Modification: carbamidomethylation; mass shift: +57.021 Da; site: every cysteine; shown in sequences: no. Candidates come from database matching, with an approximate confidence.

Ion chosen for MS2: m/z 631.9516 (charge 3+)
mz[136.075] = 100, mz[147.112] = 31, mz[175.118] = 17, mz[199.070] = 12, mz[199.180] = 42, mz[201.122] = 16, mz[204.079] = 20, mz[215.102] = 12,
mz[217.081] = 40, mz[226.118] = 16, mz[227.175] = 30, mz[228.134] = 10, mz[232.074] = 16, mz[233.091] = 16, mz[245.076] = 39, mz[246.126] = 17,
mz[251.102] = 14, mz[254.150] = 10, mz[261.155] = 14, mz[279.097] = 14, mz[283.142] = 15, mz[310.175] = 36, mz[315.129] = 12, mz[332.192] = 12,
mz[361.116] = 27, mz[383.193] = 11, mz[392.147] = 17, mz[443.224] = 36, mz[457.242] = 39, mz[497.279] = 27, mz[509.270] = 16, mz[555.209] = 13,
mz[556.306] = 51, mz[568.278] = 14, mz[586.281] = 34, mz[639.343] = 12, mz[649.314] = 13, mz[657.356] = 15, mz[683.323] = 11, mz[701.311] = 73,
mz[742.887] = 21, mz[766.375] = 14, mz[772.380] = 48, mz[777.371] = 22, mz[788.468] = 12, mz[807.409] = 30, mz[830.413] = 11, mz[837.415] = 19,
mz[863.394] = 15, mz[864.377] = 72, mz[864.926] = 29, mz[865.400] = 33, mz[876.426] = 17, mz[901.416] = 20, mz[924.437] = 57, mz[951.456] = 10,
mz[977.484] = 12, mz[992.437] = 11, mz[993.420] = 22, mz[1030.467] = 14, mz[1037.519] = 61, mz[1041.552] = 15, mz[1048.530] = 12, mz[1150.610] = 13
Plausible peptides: {"KQADITDEEYN(+0.98)EFYK": "near certain, 99%"}
Modified residues: deamidation on N11 | Formula: C84H120N18O32 | Intensity explained: 41% | Bond coverage: 11 of 14 | Species: Mytilus edulis | Observed mass: 1892.833 Da | Residues whose order the peaks leave open: K1-D4
Peak identities: imm(Y) = 136.08 | y5+ = 701.31 | y6+ = 864.38 | b5+ = 556.31 | b7+ = 772.38 | y3+ = 457.24 | y2+ = 310.18 | b4+ = 443.22 | y4+ = 586.28 | y1+ = 147.11 | y7+ = 993.42 | b8+ = 901.42 | b6+ = 657.36 | y4-H2O+ = 568.28 | b9+ = 1030.47 | int(YN(+0.98)EF) = 555.21 | int(QAD) = 315.13 | b6-H2O+ = 639.34

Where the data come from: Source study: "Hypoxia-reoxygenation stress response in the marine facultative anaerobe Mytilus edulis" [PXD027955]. Material from Mytilus edulis was analysed. Conditions of this sample: material: digestive gland mitochondria; extract: phosphoprotein enrichment; treatment: hypoxia-reoxygenation (10 min anoxia, 15 min reoxygenation). Digestion enzyme: trypsin. These spectra were measured on Q Exactive.